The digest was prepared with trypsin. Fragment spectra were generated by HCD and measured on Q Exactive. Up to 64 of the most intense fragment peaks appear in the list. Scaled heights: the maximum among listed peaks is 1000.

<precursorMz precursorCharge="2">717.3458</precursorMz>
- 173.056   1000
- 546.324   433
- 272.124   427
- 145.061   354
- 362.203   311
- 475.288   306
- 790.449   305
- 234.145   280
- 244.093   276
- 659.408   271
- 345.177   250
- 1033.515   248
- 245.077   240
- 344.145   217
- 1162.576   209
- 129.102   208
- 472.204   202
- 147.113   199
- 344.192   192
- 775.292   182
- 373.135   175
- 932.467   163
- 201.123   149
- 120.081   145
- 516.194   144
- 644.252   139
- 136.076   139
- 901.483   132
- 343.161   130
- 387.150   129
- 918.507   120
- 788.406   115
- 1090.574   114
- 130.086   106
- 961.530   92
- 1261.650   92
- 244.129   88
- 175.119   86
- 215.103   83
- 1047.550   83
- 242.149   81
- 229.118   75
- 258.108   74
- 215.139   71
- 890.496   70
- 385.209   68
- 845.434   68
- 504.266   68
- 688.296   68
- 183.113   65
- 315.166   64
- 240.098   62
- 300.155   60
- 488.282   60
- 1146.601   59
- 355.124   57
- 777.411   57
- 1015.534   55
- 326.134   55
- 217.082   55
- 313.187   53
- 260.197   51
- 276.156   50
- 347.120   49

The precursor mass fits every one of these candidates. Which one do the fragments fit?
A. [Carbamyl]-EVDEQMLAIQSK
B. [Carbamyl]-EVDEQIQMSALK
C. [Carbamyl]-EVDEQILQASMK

Option A, [Carbamyl]-EVDEQMLAIQSK.

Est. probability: 0.90
Peak labels: y1 at 147.113; y2 at 234.145; y3 at 362.203; y4 at 475.288; y5 at 546.324; y6 at 659.408; y7 at 790.449; y8 at 918.507; y9 at 1047.550; y10 at 1162.576; y11 at 1261.650; b1 at 173.056; b2 at 272.124; b3 at 387.150; b4 at 516.194; b5 at 644.252; b6 at 775.292; y1-18 at 129.102; y1-17 at 130.086; y3-18 at 344.192; y3-17 at 345.177; y8-17 at 901.483; a1 at 145.061; a2 at 244.129; internal VD at 215.103; internal DE-28 at 217.082; internal EQ-18 at 240.098; internal IQ at 242.149; internal DE at 245.077; internal EQ at 258.108; internal AIQ at 313.187; internal VDE-18 at 326.134; internal VDE at 344.145; internal DEQ-18 at 355.124; internal DEQ at 373.135; internal VDEQ at 472.204